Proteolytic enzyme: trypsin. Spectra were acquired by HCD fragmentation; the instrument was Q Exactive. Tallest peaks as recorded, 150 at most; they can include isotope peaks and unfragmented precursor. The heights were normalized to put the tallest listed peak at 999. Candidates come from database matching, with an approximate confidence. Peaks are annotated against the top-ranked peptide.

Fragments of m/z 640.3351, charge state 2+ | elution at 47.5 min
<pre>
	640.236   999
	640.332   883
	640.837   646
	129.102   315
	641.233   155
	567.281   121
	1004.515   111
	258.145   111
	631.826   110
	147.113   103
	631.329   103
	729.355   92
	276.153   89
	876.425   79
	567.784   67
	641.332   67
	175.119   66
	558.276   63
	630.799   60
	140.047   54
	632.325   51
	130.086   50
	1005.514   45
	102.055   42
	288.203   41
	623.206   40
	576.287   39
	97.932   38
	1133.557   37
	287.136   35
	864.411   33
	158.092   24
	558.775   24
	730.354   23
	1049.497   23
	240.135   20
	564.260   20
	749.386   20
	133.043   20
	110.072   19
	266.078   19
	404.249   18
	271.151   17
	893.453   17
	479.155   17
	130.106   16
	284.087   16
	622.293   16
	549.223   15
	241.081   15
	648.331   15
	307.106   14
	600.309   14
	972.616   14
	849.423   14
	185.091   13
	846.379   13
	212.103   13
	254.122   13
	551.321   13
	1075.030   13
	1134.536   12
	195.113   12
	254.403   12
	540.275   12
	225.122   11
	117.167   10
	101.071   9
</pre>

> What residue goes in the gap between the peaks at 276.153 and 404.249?
The spacing comes out at 128.096. That corresponds to lysine (K), residue mass 128.095.

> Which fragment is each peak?
102.055 imm. E
129.102 y1-H2O
130.086 y1-NH3
130.106 y1-H2O 13C
147.113 y1
254.122 b2-NH3
258.145 y2-H2O
271.151 b2
276.153 y2
404.249 y3
551.321 y4
558.276 b9-H2O 2+
558.775 b9-H2O 2+ 13C
567.281 b9 2+
567.784 b9 2+ 13C
600.309 b5
631.329 prec-H2O 2+
631.826 prec-NH3 2+
632.325 prec-NH3 2+ 13C
640.332 prec 2+
640.837 prec 2+ 13C
729.355 b6
730.354 b6 13C
876.425 b7
1004.515 b8
1005.514 b8 13C
1133.557 b9

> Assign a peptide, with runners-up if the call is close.
NRLSEEFKEK
Estimated confidence: confident, 99%

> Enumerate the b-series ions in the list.
b2, b5, b6, b7, b8 and b9.